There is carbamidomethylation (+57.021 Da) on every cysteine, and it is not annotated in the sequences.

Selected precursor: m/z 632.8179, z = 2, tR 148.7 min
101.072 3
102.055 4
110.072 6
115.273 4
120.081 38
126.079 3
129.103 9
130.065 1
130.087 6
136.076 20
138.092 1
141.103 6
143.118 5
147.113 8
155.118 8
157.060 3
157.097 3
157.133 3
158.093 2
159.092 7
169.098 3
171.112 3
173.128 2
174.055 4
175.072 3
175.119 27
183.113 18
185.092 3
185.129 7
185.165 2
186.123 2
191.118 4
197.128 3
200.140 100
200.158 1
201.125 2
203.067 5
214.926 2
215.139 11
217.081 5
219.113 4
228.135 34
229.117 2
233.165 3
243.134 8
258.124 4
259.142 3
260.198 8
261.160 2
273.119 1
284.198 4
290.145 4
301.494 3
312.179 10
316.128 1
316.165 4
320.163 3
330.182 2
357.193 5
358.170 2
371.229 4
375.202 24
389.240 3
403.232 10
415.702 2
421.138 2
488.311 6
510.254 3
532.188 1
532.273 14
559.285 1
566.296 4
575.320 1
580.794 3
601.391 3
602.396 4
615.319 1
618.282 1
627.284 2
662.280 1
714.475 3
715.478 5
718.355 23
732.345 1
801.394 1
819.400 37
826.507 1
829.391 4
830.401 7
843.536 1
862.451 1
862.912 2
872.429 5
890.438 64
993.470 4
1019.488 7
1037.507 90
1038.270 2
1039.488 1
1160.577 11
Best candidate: NLFATWEIDR
Match confidence: 99%
Modifications: none | Elemental formula: C58H85N15O17 | Calculated mass: 1263.6248 Da | Error: -2.8 ppm | Intensity explained: 66% | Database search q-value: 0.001 | Order not fixed by the main ion series: N1-L2
Peak annotations: 102.06 E immonium, 120.08 F immonium, 158.09 y1-NH3, 159.09 W immonium, 175.12 y1, 191.12 FA-CO internal, 200.14 a2, 201.13 ID-CO internal, 215.14 EI-CO internal, 219.11 FA internal, 228.14 b2, 229.12 ID internal, 233.17 LF-CO internal, 243.13 EI internal, 261.16 LF internal, 273.12 y2-NH3, 290.15 y2, 316.13 WE internal, 320.16 FAT internal, 357.19 b3-H2O, 375.20 b3, 403.23 y3, 510.25 y8-H2O++, 532.27 y4, 718.36 y5, 801.39 y6-H2O, 819.40 y6, 872.43 y7-H2O, 890.44 y7, 1019.49 y8-H2O, 1037.51 y8

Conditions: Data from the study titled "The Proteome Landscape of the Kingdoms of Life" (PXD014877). Sample details: organism: Gallus gallus; fraction: high-pH fraction 7. Proteins were cut into peptides with trypsin. Peptides were fragmented with HCD and the spectra were recorded on Q Exactive.